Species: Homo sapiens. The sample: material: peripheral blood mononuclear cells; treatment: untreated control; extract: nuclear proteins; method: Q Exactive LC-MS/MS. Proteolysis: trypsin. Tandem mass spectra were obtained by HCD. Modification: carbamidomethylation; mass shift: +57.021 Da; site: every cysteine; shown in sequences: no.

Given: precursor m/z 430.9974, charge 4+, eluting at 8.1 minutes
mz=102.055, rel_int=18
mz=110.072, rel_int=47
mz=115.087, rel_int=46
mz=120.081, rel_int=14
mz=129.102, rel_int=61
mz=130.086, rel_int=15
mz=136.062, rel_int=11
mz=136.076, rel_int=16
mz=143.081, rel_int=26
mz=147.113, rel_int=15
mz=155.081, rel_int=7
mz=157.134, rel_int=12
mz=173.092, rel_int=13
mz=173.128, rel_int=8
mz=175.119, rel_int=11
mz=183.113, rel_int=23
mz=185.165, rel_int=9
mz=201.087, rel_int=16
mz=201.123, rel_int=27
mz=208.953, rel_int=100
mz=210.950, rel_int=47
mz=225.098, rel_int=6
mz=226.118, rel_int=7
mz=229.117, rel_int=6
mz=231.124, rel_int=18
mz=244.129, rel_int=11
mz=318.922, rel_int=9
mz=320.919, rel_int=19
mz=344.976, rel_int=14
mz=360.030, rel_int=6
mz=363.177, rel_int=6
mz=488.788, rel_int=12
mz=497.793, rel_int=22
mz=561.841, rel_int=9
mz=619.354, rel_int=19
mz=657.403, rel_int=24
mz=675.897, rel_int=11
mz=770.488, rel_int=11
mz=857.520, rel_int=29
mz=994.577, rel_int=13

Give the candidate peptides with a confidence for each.
1) AAEVLN[Deamidated]KHSLSGRPLK, near certain, 99%

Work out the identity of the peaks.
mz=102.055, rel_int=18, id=immonium E
mz=110.072, rel_int=47, id=immonium H
mz=115.087, rel_int=46, id=a2
mz=120.081, rel_int=14, id=?
mz=129.102, rel_int=61, id=y1-H2O
mz=130.086, rel_int=15, id=y1-NH3
mz=136.062, rel_int=11, id=?
mz=136.076, rel_int=16, id=?
mz=143.081, rel_int=26, id=b2
mz=147.113, rel_int=15, id=y1
mz=155.081, rel_int=7, id=?
mz=157.134, rel_int=12, id=?
mz=173.092, rel_int=13, id=?
mz=173.128, rel_int=8, id=?
mz=175.119, rel_int=11, id=?
mz=183.113, rel_int=23, id=?
mz=185.165, rel_int=9, id=?
mz=201.087, rel_int=16, id=?
mz=201.123, rel_int=27, id=?
mz=208.953, rel_int=100, id=?
mz=210.950, rel_int=47, id=?
mz=225.098, rel_int=6, id=?
mz=226.118, rel_int=7, id=?
mz=229.117, rel_int=6, id=?
mz=231.124, rel_int=18, id=?
mz=244.129, rel_int=11, id=a3
mz=318.922, rel_int=9, id=?
mz=320.919, rel_int=19, id=?
mz=344.976, rel_int=14, id=?
mz=360.030, rel_int=6, id=?
mz=363.177, rel_int=6, id=?
mz=488.788, rel_int=12, id=y9-H2O++
mz=497.793, rel_int=22, id=y9++
mz=561.841, rel_int=9, id=y10++
mz=619.354, rel_int=19, id=y11++
mz=657.403, rel_int=24, id=y6
mz=675.897, rel_int=11, id=y12++
mz=770.488, rel_int=11, id=y7
mz=857.520, rel_int=29, id=y8
mz=994.577, rel_int=13, id=y9

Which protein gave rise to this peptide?
Heterogeneous nuclear ribonucleoprotein M (HNRNPM, P52272), residues 128 to 143.

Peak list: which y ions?
y1, y6, y7, y8, y9, y10, y11 and y12.